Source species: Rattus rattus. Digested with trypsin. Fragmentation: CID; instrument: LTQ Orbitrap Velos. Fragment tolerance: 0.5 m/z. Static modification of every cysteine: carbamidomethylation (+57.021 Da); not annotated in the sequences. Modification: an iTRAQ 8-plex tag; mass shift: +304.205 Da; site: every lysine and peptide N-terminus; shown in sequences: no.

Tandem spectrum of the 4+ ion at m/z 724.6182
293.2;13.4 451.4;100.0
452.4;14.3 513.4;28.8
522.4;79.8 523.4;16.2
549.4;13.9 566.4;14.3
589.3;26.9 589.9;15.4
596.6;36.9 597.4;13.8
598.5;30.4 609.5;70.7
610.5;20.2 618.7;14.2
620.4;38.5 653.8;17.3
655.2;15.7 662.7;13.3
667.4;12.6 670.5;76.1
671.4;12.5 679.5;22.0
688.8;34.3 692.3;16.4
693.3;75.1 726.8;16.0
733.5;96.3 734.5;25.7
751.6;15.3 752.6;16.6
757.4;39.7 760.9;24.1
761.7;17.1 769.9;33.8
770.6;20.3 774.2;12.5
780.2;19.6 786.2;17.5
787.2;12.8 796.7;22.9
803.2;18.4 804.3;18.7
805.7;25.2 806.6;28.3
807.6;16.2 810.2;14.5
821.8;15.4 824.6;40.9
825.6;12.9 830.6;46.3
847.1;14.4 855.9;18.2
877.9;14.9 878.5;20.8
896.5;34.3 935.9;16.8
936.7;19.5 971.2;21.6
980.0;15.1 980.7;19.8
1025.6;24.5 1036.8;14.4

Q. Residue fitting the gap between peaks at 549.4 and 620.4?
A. For a gap of 71.0, the match is alanine (A), with residue mass 71.0.

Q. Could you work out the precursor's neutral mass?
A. Computed: 2894.444 Da. Method: (m/z − 1.00728) × 4.

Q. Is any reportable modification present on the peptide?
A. The answer is no.

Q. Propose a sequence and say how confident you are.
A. DEAIYECTATNSLGEINTSAK, probability 99%

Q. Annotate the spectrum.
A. y1 +K at 451.4, y2 +A at 522.4, y3 +S at 609.5, y5 +NT at 824.6, y10++ at 662.7, y12++ +TN at 769.9, y13++ +A at 805.7, b2 +DE at 549.4, b3 +A at 620.4, b4 +I at 733.5, b5 +Y at 896.5, b6 +E at 1025.6, b12++ at 830.6, b15++ +LGE at 980.0, b16++ +I at 1036.8, y1 isotope at 452.4, y2 isotope at 523.4, y3 isotope at 610.5, b4 isotope at 734.5, y5 isotope at 825.6

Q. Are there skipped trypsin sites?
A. There are none.

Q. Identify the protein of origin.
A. Receptor-type tyrosine-protein phosphatase F (Ptprf, Q64604, Rattus norvegicus), residues 101 to 121.

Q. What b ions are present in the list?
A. b2, b3, b4, b5, b6, b12, b15 and b16.

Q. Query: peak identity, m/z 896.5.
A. m/z 896.5 is labelled b5, which refers to the first 5 residues (DEAIY), charge 1+.